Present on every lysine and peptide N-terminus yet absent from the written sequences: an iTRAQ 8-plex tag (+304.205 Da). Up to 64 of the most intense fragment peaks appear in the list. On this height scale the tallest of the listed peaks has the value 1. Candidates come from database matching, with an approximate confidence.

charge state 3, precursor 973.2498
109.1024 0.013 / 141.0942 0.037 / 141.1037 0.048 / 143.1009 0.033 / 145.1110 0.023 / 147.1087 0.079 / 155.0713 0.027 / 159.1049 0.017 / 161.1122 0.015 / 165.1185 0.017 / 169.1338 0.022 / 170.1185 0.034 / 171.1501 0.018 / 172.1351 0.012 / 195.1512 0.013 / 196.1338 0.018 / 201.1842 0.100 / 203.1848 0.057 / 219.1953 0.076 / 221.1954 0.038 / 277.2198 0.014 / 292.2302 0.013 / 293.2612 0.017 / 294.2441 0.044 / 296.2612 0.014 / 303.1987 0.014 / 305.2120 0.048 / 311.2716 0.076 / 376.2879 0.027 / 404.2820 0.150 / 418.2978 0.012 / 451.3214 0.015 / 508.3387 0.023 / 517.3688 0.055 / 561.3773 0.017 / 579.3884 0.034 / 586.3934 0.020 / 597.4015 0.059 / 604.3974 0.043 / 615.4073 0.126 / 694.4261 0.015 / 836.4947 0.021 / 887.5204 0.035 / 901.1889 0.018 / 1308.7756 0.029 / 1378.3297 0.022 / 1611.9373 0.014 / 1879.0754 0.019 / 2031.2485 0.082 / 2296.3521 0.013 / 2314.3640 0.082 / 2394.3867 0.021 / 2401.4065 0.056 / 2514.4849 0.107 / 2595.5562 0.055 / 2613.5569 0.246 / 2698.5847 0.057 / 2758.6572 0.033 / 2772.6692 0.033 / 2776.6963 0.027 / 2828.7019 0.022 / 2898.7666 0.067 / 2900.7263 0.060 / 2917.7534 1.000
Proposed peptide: unassigned

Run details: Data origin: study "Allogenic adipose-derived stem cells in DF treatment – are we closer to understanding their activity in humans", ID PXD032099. Taxonomy: Homo sapiens. Sample details: material: wound scraping; clinical group: neuropathic diabetic foot ulcer. Digestion: trypsin. Instrument: Q Exactive. Peaks come from MaxQuant's processed lists, in which most multiply charged fragments are given as 1+.